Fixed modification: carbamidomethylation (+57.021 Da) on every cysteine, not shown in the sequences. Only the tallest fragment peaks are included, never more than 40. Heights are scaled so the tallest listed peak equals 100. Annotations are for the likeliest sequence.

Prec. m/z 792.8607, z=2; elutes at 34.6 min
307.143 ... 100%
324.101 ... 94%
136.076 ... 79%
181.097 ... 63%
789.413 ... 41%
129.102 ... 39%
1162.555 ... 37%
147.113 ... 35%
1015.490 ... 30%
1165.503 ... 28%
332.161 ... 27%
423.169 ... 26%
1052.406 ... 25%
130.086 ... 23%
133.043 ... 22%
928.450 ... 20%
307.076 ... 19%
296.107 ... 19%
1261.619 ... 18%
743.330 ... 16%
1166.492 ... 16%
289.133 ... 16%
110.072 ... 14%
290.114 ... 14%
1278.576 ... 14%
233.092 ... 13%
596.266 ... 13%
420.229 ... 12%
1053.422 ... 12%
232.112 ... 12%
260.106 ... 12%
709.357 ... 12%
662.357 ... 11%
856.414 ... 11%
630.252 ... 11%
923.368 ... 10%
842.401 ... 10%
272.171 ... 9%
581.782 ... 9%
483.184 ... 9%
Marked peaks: 147.11: y1 | 307.14: y2 | 420.23: y3 | 662.36: y5 | 928.45: y7 | 1015.49: y8 | 1162.56: y9 | 581.78: y9 2+ | 1261.62: y10 | 324.10: b2 | 423.17: b3 | 923.37: b7 | 1052.41: b8 | 1165.50: b9 | 1278.58: b10 | 129.10: y1-H2O | 130.09: y1-NH3 | 289.13: y2-H2O | 290.11: y2-NH3 | 296.11: a2 | 232.11: int CV-CO | 260.11: int CV | 483.18: int SHEE | 110.07: immonium H | 133.04: immonium C(cam) | 136.08: immonium Y
Candidates, best first:
* YCVFSHEELICK (high, 99%)
Mods: only the fixed ones
Elemental formula: C70H105N17O21S2
Error: -2.8 ppm
Bond coverage: 9 of 11
Observed mass: 1583.707 Da
Order not shown by the fragments: Y1-C2, H6-E7

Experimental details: The sample was obtained from Homo sapiens. Recorded for this sample: run type: fraction series; strain: HCCLM3; material: cells; health: hepatocellular carcinoma; method: Q Exactive, data-dependent LC-MS/MS. Fragmentation was carried out by HCD.